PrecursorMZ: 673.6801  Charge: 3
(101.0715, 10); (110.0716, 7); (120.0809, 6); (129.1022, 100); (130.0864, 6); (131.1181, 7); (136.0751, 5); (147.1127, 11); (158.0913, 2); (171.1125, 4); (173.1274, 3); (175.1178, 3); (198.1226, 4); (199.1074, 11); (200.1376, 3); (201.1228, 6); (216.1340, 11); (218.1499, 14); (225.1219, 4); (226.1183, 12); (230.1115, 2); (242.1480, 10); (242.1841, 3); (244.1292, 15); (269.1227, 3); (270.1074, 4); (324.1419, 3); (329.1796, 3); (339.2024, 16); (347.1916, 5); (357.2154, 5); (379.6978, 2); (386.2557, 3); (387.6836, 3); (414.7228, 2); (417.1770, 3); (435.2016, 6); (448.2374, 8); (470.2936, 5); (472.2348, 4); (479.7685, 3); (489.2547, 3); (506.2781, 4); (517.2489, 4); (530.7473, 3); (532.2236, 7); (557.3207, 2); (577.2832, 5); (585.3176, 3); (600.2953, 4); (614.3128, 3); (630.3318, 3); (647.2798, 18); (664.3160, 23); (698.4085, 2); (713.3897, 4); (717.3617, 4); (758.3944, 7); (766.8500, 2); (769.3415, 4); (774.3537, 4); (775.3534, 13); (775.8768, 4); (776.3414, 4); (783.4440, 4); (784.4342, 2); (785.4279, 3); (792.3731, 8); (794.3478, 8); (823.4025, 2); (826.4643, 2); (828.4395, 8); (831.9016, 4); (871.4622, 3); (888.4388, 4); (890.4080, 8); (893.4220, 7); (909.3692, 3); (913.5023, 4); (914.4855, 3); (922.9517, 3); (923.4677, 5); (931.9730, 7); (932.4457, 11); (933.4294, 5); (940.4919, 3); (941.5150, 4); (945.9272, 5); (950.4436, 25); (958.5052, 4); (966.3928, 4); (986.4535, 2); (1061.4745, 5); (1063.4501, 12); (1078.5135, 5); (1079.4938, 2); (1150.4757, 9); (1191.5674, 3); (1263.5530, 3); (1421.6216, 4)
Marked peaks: y1 +K 147.1127; y2 +A 218.1499; y3 +E 347.1916; y4 +T 448.2374; y5 +E 577.2832; y6 +S 664.3160; y7 +Q 792.3731; y8 +T 893.4220; y9 +G 950.4436; y10 +Q 1078.5135; y11 +L 1191.5674; y13 +DD 1421.6216; y15(2+) +LK 831.9016; y16(2+) +L 888.4388; y17(2+) +S 931.9730; b2 +[Carbamidomethyl]-VS 244.1292; b3 +L 357.2154; b4 +L 470.2936; b7 +KDD 828.4395; b7(2+) 414.7228; b8 +L 941.5150; y1-NH3 130.0864; y2-H2O 200.1376; y2-NH3 201.1228; y3-H2O 329.1796; y6-NH3 647.2798; y6-NH3(2+) 324.1419; y7-H2O 774.3537; y7-NH3 775.3534; y7-H2O(2+) 387.6836; y9-H2O 932.4457; y9-NH3 933.4294; y10-NH3 1061.4745; y10-H2O(2+) 530.7473; y14-NH3(2+) 766.8500; y15-NH3(2+) 823.4025; y17-H2O(2+) 922.9517; y17-NH3(2+) 923.4677; b2-H2O 226.1183; b3-H2O 339.2024; a1 129.1022; a2 216.1340; internal-TQ 230.1115; internal-LQ 242.1480; internal-LK 242.1841; immonium Q 101.0715
Ranked matches:
* [Carbamidomethyl]-VSLLKDDLQGTQSETEAK	fairly confident, 90%
Modified residues: carbamidomethylation on the N-terminus
Error: +0.8 ppm
Bond coverage: 16 of 17
Taxon: Mus musculus
Observed mass: 2018.018 Da
Order not fixed by the main ion series: none

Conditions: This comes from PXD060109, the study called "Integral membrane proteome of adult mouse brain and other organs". Sample species: Mus musculus. Recorded for this sample: genotype: wild type; material: bladder; extract: integral membrane fraction (carbonate-extracted); time: adult. Protease: trypsin.